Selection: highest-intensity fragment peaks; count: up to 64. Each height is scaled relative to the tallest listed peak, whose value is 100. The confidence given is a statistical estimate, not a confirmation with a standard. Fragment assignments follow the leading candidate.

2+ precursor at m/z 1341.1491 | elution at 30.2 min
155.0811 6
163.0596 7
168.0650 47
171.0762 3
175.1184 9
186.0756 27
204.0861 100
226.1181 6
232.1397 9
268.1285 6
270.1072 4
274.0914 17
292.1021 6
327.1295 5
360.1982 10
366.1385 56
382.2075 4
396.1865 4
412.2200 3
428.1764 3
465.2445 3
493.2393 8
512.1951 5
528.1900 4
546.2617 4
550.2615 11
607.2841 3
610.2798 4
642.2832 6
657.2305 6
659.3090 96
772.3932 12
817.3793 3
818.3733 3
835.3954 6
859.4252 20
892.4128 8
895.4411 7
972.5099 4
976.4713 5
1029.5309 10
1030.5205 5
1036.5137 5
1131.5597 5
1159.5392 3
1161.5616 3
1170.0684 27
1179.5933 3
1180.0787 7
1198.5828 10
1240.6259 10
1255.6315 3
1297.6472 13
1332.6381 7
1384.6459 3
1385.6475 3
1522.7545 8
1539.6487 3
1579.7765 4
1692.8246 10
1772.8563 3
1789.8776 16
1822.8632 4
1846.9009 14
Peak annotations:
175.1184: y1
232.1397: y2
360.1982: y3
546.2617: y5
659.3090: y6
772.3932: y7
859.4252: y8
972.5099: y9
1029.5309: y10
1240.6259: y12
1297.6472: y13
1522.7545: y15
1579.7765: y16
1692.8246: y17
1789.8776: y18
895.4411: y18++
1846.9009: y19
1036.5137: y21++
1170.0684: y24++
1198.5828: y25++
610.2798: b7
835.3954: b9
892.4128: b10
1159.5392: b13
1384.6459: b15
1822.8632: b20
642.2832: y6-NH3
1772.8563: y18-NH3
1161.5616: y24-NH3++
268.1285: b3-H2O
817.3793: b9-H2O
818.3733: b9-NH3
1332.6381: p-NH3++
155.0811: int(GP)
171.0762: int(P[Oxidation]G)
226.1181: int(PQ)
382.2075: int(PNGL)
396.1865: int(P[Oxidation]GPQ)
428.1764: int(P[Oxidation]GEQ)
493.2393: int(PP[Oxidation]GPQ)
550.2615: int(PP[Oxidation]GPQG)
1385.6475: b15 M+1
Best candidate: GDIGPP[Oxidation]GPQGPP[Oxidation]GPQGPNGLSIP[Oxidation]GEQGR
Chance of being right: 0.65
Lower-ranked matches: GDIGP[Oxidation]PGPQGPP[Oxidation]GPQGPNGLSIP[Oxidation]GEQGR (0.05); another sequence or form (0.30)

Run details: Digest: trypsin. Fragmentation used: HCD.